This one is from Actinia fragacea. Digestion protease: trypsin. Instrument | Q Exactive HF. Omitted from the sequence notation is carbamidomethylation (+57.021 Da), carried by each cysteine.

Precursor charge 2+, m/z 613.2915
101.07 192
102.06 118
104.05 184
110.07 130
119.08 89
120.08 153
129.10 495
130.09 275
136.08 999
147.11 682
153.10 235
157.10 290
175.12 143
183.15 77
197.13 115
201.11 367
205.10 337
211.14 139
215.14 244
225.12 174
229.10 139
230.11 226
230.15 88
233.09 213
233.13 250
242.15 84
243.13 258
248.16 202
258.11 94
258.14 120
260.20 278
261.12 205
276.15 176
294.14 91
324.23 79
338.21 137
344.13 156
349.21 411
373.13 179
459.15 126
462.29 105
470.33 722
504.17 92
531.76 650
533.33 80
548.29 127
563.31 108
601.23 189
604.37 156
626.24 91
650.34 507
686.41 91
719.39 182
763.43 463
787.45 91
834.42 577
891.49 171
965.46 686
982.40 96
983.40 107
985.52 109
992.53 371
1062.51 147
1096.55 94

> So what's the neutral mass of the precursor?
Result 1224.568 Da; calc: (m/z − 1.00728) × 2.

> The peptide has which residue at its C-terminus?
It is lysine (K).

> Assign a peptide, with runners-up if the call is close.
YPMDN[Deamidated]AAITTK
Estimated confidence: high, 99%

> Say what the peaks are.
147.11 y1 +K
248.16 y2 +T
349.21 y3 +T
462.29 y4 +I
533.33 y5 +A
604.37 y6 +A
719.39 y7 +N[Deamidated]
834.42 y8 +D
965.46 y9 +M
1062.51 y10 +P
531.76 y10++
261.12 b2 +YP
129.10 y1-H2O
130.09 y1-NH3
230.15 y2-H2O
233.13 a2
258.11 internal N[Deamidated]AA
344.13 internal PMD
373.13 internal DN[Deamidated]AA
459.15 internal PMDN[Deamidated]
601.23 internal PMDN[Deamidated]AA
104.05 Imm-M
136.08 Imm-Y

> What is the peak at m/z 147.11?
m/z 147.11 is identified as y1, representing the last residue (K), charge 1+.

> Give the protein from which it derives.
AP-2 complex subunit alpha (LOC116302853, A0A6P8IMR0, Actinia tenebrosa), residues 861 to 871.

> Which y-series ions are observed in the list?
y1, y2, y3, y4, y5, y6, y7, y8, y9 and y10.

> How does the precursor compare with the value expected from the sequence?
The m/z calculates to 613.2921, so the error is -1.0 ppm.